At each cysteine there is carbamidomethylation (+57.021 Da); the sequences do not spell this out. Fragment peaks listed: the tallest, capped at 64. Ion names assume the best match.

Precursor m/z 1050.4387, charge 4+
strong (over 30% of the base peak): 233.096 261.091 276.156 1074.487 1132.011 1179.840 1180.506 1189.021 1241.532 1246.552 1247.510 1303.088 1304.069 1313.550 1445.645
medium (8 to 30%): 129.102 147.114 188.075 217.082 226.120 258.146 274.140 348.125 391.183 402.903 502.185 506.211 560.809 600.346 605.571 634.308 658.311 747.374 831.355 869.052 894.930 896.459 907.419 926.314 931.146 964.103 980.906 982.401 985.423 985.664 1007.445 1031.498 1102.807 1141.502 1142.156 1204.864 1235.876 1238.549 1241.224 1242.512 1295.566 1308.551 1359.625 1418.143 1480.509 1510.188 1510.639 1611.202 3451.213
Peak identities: y1 +K (147.114), y2 +E (276.156), y3 +D (391.183), y4 +D (506.211), y5 +K (634.308), y15(2+) (894.930), y20(2+) (1189.021), y21(2+) +D (1246.552), y21(3+) (831.355), y22(2+) +L (1303.088), y22(3+) (869.052), y23(2+) +L (1359.625), y25(2+) +GD (1445.645), y25(3+) (964.103), y26(2+) +E (1510.188), y29(3+) +SAE (1102.807), b2 +ME (261.091), b3 +S (348.125), b15 (1480.509), y1-18 (129.102), y2-18 (258.146), y20-17(2+) (1180.506), a2 (233.096), internal ES (217.082)
Peptide: MESEGGADDSAEEGDLLDDDDNEDRGDDQLELIKDDEK isolated at M+1
Match confidence: high
Mods: none
Formula: C165H257N45O81S
Share of listed intensity explained: 49%
Bond coverage: 15 of 37
Source protein: Heterogeneous nuclear ribonucleoproteins C1/C2 (HNRNPC, P07910)
Location: 251-288
Species: Homo sapiens
Measured neutral mass: 4197.726 Da (M+1 peak)

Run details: Organism: Homo sapiens. The enzyme used for digestion was trypsin. The method of fragmentation was HCD.